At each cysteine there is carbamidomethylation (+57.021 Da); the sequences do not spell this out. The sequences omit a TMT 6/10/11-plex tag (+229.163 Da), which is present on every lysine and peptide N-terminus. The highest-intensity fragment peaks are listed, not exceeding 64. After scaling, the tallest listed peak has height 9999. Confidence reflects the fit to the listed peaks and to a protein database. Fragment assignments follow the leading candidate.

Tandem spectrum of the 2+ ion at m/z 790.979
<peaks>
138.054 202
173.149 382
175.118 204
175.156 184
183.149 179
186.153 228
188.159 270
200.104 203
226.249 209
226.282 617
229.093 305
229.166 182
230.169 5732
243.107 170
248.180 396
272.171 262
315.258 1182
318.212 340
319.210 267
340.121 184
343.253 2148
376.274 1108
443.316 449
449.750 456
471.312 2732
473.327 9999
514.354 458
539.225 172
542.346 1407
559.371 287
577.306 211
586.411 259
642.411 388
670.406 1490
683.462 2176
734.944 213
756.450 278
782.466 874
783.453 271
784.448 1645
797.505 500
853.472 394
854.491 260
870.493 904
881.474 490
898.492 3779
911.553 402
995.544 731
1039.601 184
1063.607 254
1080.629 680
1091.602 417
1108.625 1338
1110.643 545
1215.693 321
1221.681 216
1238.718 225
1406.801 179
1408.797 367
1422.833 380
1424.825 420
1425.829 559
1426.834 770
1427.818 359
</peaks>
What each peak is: int. QA at 200.104; int. NN at 229.093; tag ion at 230.169; int. QN at 243.107; a1 at 315.258; b1 at 343.253; y1 at 376.274; a2 at 443.316; b2 at 471.312; y2 at 473.327; a3 at 514.354; b3 at 542.346; y3 at 586.411; a4 at 642.411; b4 at 670.406; y4 at 683.462; a5 at 756.450; precursor-NH3 2+ at 782.466; b5 at 784.448; y5 at 797.505; a6 at 870.493; b6 at 898.492; y6 at 911.553; b7 at 995.544; y7 at 1039.601; a8 at 1080.629; b8-NH3 at 1091.602; b8 at 1108.625; y8 at 1110.643; y9-NH3 at 1221.681
Candidate: LQAQNNPLPK (confident, 99%)
Formula: C65[13C]8H123N17[15N]2O19; Calculated mass: 1579.9452 Da; Explained intensity: 80%; Source protein: Mitochondrial glutathione transporter SLC25A40 (SLC25A40, Q8TBP6); Location: 43-52; Protein's organism: Homo sapiens

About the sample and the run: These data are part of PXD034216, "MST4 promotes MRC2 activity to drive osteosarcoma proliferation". Derived from Homo sapiens. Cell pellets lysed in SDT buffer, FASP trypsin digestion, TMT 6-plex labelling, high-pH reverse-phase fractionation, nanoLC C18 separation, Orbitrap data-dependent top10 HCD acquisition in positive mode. Protein digestion was performed with trypsin. Recorded with HCD fragmentation (instrument: Orbitrap Fusion).